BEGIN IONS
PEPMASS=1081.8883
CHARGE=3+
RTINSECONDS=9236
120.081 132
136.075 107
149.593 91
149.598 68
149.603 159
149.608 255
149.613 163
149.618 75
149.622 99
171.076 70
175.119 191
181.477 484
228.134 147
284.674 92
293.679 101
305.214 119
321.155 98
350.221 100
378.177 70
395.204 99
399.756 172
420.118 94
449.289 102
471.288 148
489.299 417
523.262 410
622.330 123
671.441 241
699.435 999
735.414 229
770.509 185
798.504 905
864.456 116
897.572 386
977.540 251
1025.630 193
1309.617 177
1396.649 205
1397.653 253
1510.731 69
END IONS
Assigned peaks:
m/z 175.119: y(1) +R
m/z 395.204: y(3) +GY
m/z 523.262: y(5) +GA
m/z 622.330: y(6) +V
m/z 735.414: y(7) +L
m/z 864.456: y(8) +E
m/z 977.540: y(9) +I
m/z 1309.617: y(12) +GC(cam)D
m/z 1396.649: y(13) +S
m/z 489.299: b(2) +(tmtpro)-PS
m/z 699.435: b(4) +PL
m/z 798.504: b(5) +V
m/z 897.572: b(6) +V
m/z 1025.630: b(7) +Q
m/z 321.155: y(2)-NH3
m/z 378.177: y(3)-NH3
m/z 471.288: b(2)-H2O
m/z 671.441: a(4)
m/z 770.509: a(5)
m/z 228.134: internal VQ
m/z 420.118: internal SGC(cam)D
m/z 120.081: imm. F
m/z 136.075: imm. Y
m/z 305.214: tag ion
m/z 1397.653: y(13) iso1
Proposed peptide: (tmtpro)-PSPLVVQFTSEGSTLSGC(cam)DIELVGAGYR
Conf.: 99%
Runners-up: none close
Mods: a TMTpro tag on the N-terminus and carbamidomethylation on C18
Formula: C136[13C]7H228N34[15N]2O47S
Precursor error: -0.7 ppm
Explained intensity: 75%
Bonds covered: 14 of 27
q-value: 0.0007
Measured neutral mass: 3242.643 Da
Residues whose order the peaks leave open: P1-S2, P3-L4, F8-L15, G17-D19, G24-A25, G26-Y27

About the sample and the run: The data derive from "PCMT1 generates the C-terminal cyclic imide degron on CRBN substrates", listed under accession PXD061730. The study's record names Homo sapiens and Mus musculus. Recorded for this sample: run type: fraction series; material: hippocampus; tmt channels: wild type and Crbn knockout mice (4 each); fraction: 14. Protease: trypsin. Recorded with HCD fragmentation (instrument: Orbitrap Eclipse).